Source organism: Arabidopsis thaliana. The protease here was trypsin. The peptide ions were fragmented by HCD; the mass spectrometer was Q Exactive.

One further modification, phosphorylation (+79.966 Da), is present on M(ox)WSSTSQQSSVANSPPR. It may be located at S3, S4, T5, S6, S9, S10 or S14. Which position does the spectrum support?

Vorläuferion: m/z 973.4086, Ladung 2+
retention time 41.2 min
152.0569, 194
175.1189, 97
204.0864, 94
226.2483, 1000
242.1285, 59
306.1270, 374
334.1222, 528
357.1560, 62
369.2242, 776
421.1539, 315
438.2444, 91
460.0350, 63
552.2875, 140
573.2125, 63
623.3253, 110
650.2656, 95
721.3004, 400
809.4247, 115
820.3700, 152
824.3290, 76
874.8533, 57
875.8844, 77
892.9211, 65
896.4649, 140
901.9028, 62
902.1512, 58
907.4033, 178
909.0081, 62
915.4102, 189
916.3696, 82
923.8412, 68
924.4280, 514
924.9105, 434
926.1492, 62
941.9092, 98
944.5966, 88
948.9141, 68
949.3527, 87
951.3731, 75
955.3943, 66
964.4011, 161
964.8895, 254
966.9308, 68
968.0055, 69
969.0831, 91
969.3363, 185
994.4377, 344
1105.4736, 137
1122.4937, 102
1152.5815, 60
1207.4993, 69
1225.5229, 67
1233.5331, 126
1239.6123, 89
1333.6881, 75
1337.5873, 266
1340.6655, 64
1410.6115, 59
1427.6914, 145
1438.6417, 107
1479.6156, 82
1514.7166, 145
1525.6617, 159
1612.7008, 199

S14 is the modified position, so the peptide reads M(ox)WSSTSQQSSVANS(ph)PPR. Evidence: y5 at 650.2656, y6 at 721.3004 and y7 at 820.3700. Fits S14. Does not fit S10. Compatible with y6 at 721.3004, y7 at 820.3700 and y8 at 907.4033: S14. Not compatible: S9. With the modification on S14 there is a fit to y6 at 721.3004, y8 at 907.4033 and y9 at 994.4377; with it on S6 there is not.

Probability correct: 0.99
Ions assigned: 175.1189 -> y1, 306.1270 -> a2, 334.1222 -> b2, 357.1560 -> b3-CH4SO, 369.2242 -> y3, 421.1539 -> b3, 438.2444 -> y4-H3PO4, 552.2875 -> y5-H3PO4, 623.3253 -> y6-H3PO4, 650.2656 -> y5, 721.3004 -> y6, 809.4247 -> y8-H3PO4, 820.3700 -> y7, 824.3290 -> b7, 896.4649 -> y9-H3PO4, 907.4033 -> y8, 924.4280 -> precursor-H3PO4^2, 964.4011 -> precursor-H2O^2, 964.8895 -> precursor-NH3^2, 994.4377 -> y9, 1105.4736 -> y10-NH3, 1122.4937 -> y10, 1152.5815 -> y11-H3PO4, 1207.4993 -> b11-H2O, 1225.5229 -> b11, 1233.5331 -> y11-NH3, 1239.6123 -> y12-H3PO4, 1337.5873 -> y12, 1340.6655 -> y13-H3PO4, 1427.6914 -> y14-H3PO4, 1438.6417 -> y13, 1479.6156 -> b14-H3PO4, 1514.7166 -> y15-H3PO4, 1525.6617 -> y14, 1612.7008 -> y15